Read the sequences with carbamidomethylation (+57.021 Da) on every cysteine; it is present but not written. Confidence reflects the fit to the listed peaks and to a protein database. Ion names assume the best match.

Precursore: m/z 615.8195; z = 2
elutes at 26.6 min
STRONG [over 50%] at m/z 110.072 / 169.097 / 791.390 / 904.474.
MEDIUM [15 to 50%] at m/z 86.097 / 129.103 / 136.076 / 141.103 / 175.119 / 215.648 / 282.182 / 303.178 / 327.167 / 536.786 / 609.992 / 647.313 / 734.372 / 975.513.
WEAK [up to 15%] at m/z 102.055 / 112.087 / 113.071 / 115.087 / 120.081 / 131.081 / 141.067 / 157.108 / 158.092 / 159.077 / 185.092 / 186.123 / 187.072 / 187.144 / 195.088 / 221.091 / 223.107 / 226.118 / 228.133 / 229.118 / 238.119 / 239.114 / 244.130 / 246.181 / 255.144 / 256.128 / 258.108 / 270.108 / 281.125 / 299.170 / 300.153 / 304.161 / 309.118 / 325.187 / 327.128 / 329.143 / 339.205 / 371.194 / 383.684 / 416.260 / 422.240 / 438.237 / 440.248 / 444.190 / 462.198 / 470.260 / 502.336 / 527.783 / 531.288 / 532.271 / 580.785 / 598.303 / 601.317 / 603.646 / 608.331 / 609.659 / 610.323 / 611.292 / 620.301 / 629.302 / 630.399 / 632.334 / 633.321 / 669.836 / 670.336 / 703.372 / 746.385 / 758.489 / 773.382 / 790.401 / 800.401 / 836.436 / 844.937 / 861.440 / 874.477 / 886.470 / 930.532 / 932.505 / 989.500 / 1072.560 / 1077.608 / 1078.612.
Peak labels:
175.119,y1
304.161,y2
532.271,y4
633.321,y5
734.372,y6
791.390,y7
904.474,y8
975.513,y9
1072.560,y10
536.786,y10++
159.077,b2
256.128,b3
327.167,b4
440.248,b5
157.108,y1-H2O
158.092,y1-NH3
773.382,y7-H2O
886.470,y8-H2O
527.783,y10-H2O++
141.067,b2-H2O
238.119,b3-H2O
422.240,b5-H2O
131.081,a2
228.133,a3
299.170,a4
282.182,internal PAL
339.205,internal PALG
86.097,imm. L/I
102.055,imm. E
112.087,imm. R-NH3
Interpretation: ASPALGTTVEER (99%)
Modified residues: none
Explained intensity: 42%
Cleavages seen: 9 of 11
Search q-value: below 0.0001
From protein: Penicillin-binding transpeptidase (Partial match) (FRAAL1281, Q0RR79)
Position in protein: 548-559
Measured neutral mass: 1229.624 Da
Stretches of unproven order: A1-S2, V9-E10
Another precursor seems to contribute: LDAAASATDAAVR (2+), giving b2 229.118, b3 300.153, b4 371.194, y4 416.260, y5 531.288, y6 632.334, y7 703.372, y8 790.401, y9 861.440

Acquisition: Organism(s): Frankia alni ACN14a. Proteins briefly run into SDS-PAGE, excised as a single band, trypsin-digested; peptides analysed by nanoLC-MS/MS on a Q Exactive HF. Conditions of this sample: strain: ACN14a. Digestion of the proteins employed trypsin.